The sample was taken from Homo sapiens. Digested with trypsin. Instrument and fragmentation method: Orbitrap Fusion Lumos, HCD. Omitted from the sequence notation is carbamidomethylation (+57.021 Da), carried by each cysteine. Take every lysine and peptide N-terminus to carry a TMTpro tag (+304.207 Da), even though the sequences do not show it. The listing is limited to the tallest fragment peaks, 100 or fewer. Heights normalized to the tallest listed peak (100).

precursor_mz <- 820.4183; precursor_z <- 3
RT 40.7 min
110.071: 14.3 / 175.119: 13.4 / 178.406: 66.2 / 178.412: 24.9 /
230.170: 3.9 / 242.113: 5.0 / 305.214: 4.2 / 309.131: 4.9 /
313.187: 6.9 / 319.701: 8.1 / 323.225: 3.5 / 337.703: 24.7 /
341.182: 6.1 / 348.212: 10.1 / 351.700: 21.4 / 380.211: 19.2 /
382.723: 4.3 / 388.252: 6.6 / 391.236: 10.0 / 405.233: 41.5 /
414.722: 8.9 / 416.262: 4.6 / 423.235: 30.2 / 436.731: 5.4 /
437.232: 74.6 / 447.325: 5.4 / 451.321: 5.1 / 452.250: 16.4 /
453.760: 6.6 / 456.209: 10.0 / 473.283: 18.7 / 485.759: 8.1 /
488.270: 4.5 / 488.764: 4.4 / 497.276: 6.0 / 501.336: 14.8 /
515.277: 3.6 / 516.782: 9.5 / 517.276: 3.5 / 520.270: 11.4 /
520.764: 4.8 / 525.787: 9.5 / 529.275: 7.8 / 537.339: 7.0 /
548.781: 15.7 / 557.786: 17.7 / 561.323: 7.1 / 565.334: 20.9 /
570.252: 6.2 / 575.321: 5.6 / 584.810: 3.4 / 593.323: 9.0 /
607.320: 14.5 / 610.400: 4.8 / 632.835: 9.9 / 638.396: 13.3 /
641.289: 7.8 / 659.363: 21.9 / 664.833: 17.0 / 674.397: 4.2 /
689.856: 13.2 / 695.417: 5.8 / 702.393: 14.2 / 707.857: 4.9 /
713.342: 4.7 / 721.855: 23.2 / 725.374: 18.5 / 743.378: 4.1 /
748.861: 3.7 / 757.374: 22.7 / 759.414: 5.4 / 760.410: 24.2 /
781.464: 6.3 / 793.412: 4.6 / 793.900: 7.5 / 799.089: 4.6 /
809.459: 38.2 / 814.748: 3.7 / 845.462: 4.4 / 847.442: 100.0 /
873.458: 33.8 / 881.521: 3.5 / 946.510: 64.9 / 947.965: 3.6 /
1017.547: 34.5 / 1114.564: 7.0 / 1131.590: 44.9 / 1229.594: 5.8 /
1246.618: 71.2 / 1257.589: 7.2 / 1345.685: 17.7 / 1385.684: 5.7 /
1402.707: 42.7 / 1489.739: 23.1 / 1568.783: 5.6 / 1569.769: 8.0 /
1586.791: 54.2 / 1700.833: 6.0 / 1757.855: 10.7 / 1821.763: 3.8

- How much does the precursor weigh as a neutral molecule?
  By the relation M = (m/z − 1.00728) × 3, M is 2458.233 Da.

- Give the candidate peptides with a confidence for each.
  M[Oxidation]IHGNPSGVDNAVSTWGGALR (99%)

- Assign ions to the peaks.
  {"Imm-H": 110.071, "y1": 175.119, "internal PSG": 242.113, "intact tag": 305.214, "internal HGN": 309.131, "internal PSGV": 341.182, "b3++": 351.700, "b4++": 380.211, "y4": 416.262, "b5++": 437.232, "b1": 452.250, "internal PSGVD": 456.209, "y5": 473.283, "b6++": 485.759, "b2-CH4SO": 501.336, "b7-H2O++": 520.270, "b7-NH3++": 520.764, "b7++": 529.275, "a2": 537.339, "b8-H2O++": 548.781, "b8++": 557.786, "b2": 565.334, "internal PSGVDN": 570.252, "b9++": 607.320, "b3-CH4SO": 638.396, "y6": 659.363, "b10++": 664.833, "a3": 674.397, "b4-CH4SO": 695.417, "b3": 702.393, "b11-NH3++": 713.342, "b11++": 721.855, "y7-NH3": 743.378, "b12-NH3++": 748.861, "b12++": 757.374, "b4": 759.414, "y7": 760.410, "y16++": 793.900, "precursor-CH4SO+++": 799.089, "b5-CH4SO": 809.459, "precursor-NH3+++": 814.748, "a5": 845.462, "y8": 847.442, "b5": 873.458, "y9": 946.510, "y19++": 947.965, "y10": 1017.547, "b8": 1114.564, "y11": 1131.590, "y12-NH3": 1229.594, "y12": 1246.618, "y13": 1345.685, "y14-NH3": 1385.684, "y14": 1402.707, "y15": 1489.739, "y16-H2O": 1568.783, "y16-NH3": 1569.769, "y16": 1586.791, "y17": 1700.833, "y18": 1757.855}

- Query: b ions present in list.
  b1, b2, b3, b4, b5, b6, b7, b8, b9, b10, b11 and b12.

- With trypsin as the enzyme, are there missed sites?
  Missed sites: 0.

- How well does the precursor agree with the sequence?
  The error is -0.7 ppm relative to the theoretical m/z of 820.4189.